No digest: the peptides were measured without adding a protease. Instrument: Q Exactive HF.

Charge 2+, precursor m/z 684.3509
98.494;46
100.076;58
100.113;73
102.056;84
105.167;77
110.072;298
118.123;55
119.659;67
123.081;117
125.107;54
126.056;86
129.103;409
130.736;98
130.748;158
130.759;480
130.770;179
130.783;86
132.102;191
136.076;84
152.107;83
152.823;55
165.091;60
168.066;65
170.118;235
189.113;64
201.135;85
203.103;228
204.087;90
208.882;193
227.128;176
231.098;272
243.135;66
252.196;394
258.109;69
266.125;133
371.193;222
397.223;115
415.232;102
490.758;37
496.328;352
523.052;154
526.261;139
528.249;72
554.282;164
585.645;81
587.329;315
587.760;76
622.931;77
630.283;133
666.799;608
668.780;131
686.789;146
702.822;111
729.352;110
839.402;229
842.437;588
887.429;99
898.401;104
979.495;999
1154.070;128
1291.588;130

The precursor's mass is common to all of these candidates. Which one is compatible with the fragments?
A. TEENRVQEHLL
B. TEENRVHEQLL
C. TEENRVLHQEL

Selected: C, TEENRVLHQEL. The b and y ions that match come to 4 for A, 4 for B and 8 for C.

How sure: almost certain, 99%
Assigned peaks: 132.102 -> y1 +L, 526.261 -> y4 +HQE, 231.098 -> b2 +TE, 630.283 -> b5 +ENR, 729.352 -> b6 +V, 842.437 -> b7 +L, 979.495 -> b8 +H, 554.282 -> b9(2+) +Q, 243.135 -> y2-H2O, 371.193 -> y3-H2O, 203.103 -> a2, 102.056 -> immonium E, 110.072 -> immonium H